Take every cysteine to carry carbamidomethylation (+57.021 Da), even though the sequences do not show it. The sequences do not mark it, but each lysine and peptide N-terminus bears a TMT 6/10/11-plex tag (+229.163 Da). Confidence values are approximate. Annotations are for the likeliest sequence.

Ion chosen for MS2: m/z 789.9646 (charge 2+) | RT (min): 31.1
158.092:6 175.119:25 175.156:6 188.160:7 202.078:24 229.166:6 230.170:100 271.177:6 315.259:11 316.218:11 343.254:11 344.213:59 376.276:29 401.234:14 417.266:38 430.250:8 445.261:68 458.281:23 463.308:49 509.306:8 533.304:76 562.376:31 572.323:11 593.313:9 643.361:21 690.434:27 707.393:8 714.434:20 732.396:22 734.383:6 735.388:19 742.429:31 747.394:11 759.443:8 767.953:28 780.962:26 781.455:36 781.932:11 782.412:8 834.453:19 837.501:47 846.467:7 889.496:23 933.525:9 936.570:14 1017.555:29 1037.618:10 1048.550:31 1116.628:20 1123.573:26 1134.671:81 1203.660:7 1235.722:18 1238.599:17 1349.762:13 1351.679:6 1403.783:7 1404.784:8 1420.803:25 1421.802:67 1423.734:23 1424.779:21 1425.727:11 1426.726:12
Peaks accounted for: 230.170 [tag ion]; 316.218 [a1]; 344.213 [b1]; 376.276 [y1]; 417.266 [a2]; 445.261 [b2]; 463.308 [y2]; 562.376 [y3]; 643.361 [b4]; 690.434 [y4]; 714.434 [a5]; 742.429 [b5]; 780.962 [precursor-H2O++]; 781.455 [precursor-NH3++]; 837.501 [y5]; 889.496 [b6]; 936.570 [y6]; 1017.555 [b7]; 1037.618 [y7]; 1116.628 [b8]; 1134.671 [y8]; 1203.660 [b9]; 1235.722 [y9]
Proposed peptide: NTPTVFQVSK
Match probability: 0.99
Monoisotopic mass: 1577.9183 Da | Bonds covered: 9 of 9 | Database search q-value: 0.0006 | Protein match: Uncharacterized protein (EU348_13290, A0A411DP02) | Neutral mass: 1577.915 Da | Stretches of unproven order: none

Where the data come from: Organism(s): Chryseobacterium sp. P567. Recorded for this sample: strain: WX1; material: cells; time: 24 h; medium: doxycycline degradation medium. The protein sample was treated with trypsin for digestion. Acquisition details: instrument Orbitrap Exploris 480, fragmentation HCD.